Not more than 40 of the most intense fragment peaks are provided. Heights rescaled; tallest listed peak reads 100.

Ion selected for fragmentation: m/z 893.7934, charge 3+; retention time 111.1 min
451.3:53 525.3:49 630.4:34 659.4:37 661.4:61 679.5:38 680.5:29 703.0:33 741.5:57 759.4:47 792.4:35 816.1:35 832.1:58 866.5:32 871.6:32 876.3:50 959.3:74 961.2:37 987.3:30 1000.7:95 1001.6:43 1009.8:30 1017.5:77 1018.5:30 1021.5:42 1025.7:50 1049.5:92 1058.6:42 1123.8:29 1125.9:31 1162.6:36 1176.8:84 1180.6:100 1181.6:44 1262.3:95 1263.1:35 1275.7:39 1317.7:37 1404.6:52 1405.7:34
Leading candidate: [TMTpro]-LQDMQEIISHYEEELTQLR (99%)
Chemical formula: C110[13C]7H188N28[15N]2O39S; Theoretical neutral mass: 2678.3546 Da; Precursor error: +1.4 ppm; Intensity explained: 53%; Backbone bonds with an ion: 10 of 18; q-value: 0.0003; Observed mass: 2678.358 Da
Fragment ions: y(5)+ = 630.4, y(10)++ = 659.4, b(3)+ = 661.4, y(11)++ = 703.0, y(6)+ = 759.4, b(4)+ = 792.4, y(13)++ = 816.1, b(11)++ = 832.1, b(13)++ = 961.2, y(16)++ = 1009.8, y(8)+ = 1017.5, y(8)+ isotope = 1018.5, b(14)++ = 1025.7, b(6)+ = 1049.5, b(16)-H2O++ = 1123.8, b(7)+ = 1162.6, y(9)+ = 1180.6, y(9)+ isotope = 1181.6, b(8)+ = 1275.7, y(10)+ = 1317.7, y(11)+ = 1404.6, y(11)+ isotope = 1405.7

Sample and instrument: This sample is of Homo sapiens origin. Experimental condition: material: retina (macular punch inferior to fovea); mixed in multiplex: post-mortem interval 12 h and 18 h, 7 donors; fraction: high pH fraction 26% acetonitrile. Proteolytic enzyme: trypsin. MS2 spectra: CID, acquired on Orbitrap Eclipse. Fragment masses are of low resolution, good to about 0.5 m/z.